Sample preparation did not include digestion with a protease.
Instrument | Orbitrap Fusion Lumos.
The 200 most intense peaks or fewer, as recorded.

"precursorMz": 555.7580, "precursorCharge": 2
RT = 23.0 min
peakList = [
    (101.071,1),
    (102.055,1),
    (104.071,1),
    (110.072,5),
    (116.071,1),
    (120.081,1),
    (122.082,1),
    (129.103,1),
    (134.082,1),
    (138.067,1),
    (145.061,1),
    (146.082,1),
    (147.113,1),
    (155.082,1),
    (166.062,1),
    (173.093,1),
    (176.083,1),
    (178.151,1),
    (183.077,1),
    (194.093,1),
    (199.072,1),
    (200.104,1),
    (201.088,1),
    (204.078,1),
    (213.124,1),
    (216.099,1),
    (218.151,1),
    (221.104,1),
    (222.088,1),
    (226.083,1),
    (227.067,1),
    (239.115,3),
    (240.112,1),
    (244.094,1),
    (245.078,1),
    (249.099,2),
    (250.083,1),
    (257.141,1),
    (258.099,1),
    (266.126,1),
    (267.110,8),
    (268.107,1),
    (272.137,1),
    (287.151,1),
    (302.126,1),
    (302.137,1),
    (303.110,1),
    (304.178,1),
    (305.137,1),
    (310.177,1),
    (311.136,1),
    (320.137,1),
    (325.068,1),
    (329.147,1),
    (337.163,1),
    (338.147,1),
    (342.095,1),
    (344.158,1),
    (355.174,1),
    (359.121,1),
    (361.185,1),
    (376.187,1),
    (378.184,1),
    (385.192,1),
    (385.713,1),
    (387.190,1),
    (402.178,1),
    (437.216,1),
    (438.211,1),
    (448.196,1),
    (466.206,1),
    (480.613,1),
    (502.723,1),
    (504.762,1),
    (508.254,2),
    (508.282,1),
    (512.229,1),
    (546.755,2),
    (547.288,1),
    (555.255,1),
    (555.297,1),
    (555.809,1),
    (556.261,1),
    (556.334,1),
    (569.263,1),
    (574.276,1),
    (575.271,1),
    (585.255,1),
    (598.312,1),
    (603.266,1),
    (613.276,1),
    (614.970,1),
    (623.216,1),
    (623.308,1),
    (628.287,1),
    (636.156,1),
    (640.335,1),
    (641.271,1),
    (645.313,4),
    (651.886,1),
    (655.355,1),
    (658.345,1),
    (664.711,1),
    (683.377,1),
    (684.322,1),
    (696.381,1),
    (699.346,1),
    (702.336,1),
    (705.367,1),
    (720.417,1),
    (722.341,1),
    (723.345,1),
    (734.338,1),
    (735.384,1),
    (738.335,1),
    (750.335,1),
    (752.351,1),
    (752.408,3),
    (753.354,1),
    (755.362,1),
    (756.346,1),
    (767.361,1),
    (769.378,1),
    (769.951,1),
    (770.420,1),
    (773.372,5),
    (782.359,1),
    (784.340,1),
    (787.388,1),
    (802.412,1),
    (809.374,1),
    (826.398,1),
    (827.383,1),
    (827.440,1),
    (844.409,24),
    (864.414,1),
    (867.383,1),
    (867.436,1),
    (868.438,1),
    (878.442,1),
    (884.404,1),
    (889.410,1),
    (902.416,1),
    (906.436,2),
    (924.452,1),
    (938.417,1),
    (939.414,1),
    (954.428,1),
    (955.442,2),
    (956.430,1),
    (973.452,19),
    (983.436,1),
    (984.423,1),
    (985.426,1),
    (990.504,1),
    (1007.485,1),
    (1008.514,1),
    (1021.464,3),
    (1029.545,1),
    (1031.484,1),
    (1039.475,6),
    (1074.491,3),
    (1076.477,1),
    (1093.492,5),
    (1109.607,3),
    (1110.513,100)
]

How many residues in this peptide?
9 residues in total.

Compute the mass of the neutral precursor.
With 1.00728 as the proton mass, (m/z − 1.00728) × 2 = 1109.501 Da.

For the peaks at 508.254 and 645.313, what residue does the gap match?
For a gap of 137.059, the match is histidine (H), with residue mass 137.059.

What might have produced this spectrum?
HEAQHFRDA, 99%

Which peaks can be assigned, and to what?
101.071: Imm-Q, 102.055: Imm-E, 110.072: Imm-H, 120.081: Imm-F, 173.093: internal EA-CO, 183.077: internal EA-H2O, 200.104: internal AQ, 201.088: internal EA, 239.115: a(2)+, 249.099: b(2)-H2O+, 266.126: internal QH, 267.110: b(2)+, 272.137: internal RD, 302.137: b(5)++, 304.178: internal FR, 311.136: internal EAQ-H2O, 320.137: b(3)-H2O+, 329.147: internal EAQ, 337.163: internal AQH, 338.147: b(3)+, 344.158: y(3)-NH3+, 361.185: y(3)+, 378.184: y(6)-H2O++, 387.190: y(6)++, 438.211: a(4)+, 448.196: b(4)-H2O+, 466.206: b(4)+, 502.723: b(8)-NH3++, 508.254: y(4)+, 546.755: precursor-H2O++, 556.261: internal HFRD, 575.271: a(5)+, 585.255: b(5)-H2O+, 603.266: b(5)+, 628.287: y(5)-NH3+, 645.313: y(5)+, 722.341: a(6)+, 723.345: a(6)+ isotope, 750.335: b(6)+, 755.362: y(6)-H2O+, 756.346: y(6)-NH3+, 773.372: y(6)+, 826.398: y(7)-H2O+, 827.383: y(7)-NH3+, 844.409: y(7)+, 878.442: a(7)+, 889.410: b(7)-NH3+, 906.436: b(7)+, 955.442: y(8)-H2O+, 956.430: y(8)-NH3+, 973.452: y(8)+, 1021.464: b(8)+, 1110.513: precursor+

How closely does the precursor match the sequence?
Calc. m/z 555.7574, error +1.1 ppm.

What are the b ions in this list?
b2, b3, b4, b5, b6, b7 and b8.

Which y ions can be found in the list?
y3, y4, y5, y6, y7 and y8.

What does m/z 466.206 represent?
m/z 466.206 is assigned as b(4)+, that is, the first 4 residues (HEAQ), charge 1+.